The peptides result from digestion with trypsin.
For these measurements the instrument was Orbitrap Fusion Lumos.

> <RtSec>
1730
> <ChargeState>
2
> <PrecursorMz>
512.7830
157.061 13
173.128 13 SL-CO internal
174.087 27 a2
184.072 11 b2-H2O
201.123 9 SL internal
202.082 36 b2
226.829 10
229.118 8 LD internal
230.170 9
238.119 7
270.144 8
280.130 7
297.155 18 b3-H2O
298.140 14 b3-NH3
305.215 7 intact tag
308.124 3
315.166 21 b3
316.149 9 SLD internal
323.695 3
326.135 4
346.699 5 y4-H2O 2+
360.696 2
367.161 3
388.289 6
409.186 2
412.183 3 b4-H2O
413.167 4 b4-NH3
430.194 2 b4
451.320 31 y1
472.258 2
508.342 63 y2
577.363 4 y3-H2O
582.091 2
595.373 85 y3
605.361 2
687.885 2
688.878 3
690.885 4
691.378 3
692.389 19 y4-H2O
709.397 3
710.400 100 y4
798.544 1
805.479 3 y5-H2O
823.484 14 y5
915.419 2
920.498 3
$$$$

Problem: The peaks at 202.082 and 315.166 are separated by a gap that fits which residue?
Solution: Subtraction gives 113.084, which matches the residue mass of leucine or isoleucine (L/I) (113.084).

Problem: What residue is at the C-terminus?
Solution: K (lysine).

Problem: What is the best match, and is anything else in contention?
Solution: {"NSLDSGK(+304.21)": 0.99}

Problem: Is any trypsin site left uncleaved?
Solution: The peptide contains none.

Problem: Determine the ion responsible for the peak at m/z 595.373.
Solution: That peak, m/z 595.373, is y3: the last 3 residues (SGK), charge 1+.

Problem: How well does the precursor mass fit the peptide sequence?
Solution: Calculated m/z 512.7833 implies an error of -0.7 ppm.